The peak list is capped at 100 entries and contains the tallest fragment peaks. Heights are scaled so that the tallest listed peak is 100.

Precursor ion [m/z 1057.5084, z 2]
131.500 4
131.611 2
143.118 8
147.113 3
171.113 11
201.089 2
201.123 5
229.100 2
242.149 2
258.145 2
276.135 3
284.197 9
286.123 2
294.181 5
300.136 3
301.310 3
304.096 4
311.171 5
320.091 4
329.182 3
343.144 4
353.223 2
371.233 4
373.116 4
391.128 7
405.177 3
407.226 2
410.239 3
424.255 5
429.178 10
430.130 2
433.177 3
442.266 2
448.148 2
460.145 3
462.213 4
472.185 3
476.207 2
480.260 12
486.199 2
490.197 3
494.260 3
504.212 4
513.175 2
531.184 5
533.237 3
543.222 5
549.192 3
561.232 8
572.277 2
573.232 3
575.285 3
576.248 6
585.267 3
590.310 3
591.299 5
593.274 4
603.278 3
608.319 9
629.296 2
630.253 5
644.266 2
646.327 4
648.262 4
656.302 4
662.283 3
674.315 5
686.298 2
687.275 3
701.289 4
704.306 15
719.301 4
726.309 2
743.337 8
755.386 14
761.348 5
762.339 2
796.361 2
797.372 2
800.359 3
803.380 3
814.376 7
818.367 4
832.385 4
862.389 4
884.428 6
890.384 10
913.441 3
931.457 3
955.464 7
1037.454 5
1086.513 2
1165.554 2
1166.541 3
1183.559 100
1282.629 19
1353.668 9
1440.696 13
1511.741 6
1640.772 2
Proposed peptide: GILSCEASAVPMAEFQWFK [almost certain, 99%]
Modifications: none
Molecular formula: C97H144N22O27S2
Theoretical neutral mass: 2113.0013 Da
Source protein: Opioid binding protein/cell adhesion molecule-like (Opcml, G5E8G3)
Residues: 240-258
Precursor neutral mass: 2113.002 Da
Identified fragments:
m/z 147.113: y1
m/z 294.181: y2
m/z 480.260: y3
m/z 608.319: y4
m/z 755.386: y5
m/z 884.428: y6
m/z 955.464: y7
m/z 1086.513: y8
m/z 1183.559: y9
m/z 1282.629: y10
m/z 1353.668: y11
m/z 1440.696: y12
m/z 1511.741: y13
m/z 1640.772: y14
m/z 171.113: b2
m/z 284.197: b3
m/z 371.233: b4
m/z 603.278: b6
m/z 674.315: b7
m/z 761.348: b8
m/z 832.385: b9
m/z 931.457: b10
m/z 590.310: y4-H2O
m/z 1165.554: y9-H2O
m/z 1166.541: y9-NH3
m/z 585.267: b6-H2O
m/z 656.302: b7-H2O
m/z 743.337: b8-H2O
m/z 814.376: b9-H2O
m/z 913.441: b10-H2O
m/z 143.118: a2
m/z 575.285: a6
m/z 201.089: int(EA)
m/z 201.123: int(LS)
m/z 229.100: int(PM)
m/z 258.145: int(SAV)
m/z 276.135: int(FQ)
m/z 300.136: int(PMA)
m/z 304.096: int(CEA)
m/z 320.091: int(SCE)
m/z 329.182: int(ASAV)
m/z 391.128: int(SCEA)
m/z 405.177: int(EFQ)
m/z 429.178: int(PMAE)
m/z 433.177: int(LSCE)
m/z 462.213: int(FQW)
m/z 576.248: int(PMAEF)
m/z 704.306: int(PMAEFQ)

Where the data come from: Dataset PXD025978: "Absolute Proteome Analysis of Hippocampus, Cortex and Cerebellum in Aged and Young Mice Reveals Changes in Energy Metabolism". The sample derives from Mus musculus. Experimental condition: strain: C57BL/10J; extract: SDS lysate, MED FASP LysC and trypsin digest. The digesting enzyme was trypsin. Recorded with HCD fragmentation (instrument: Q Exactive HF).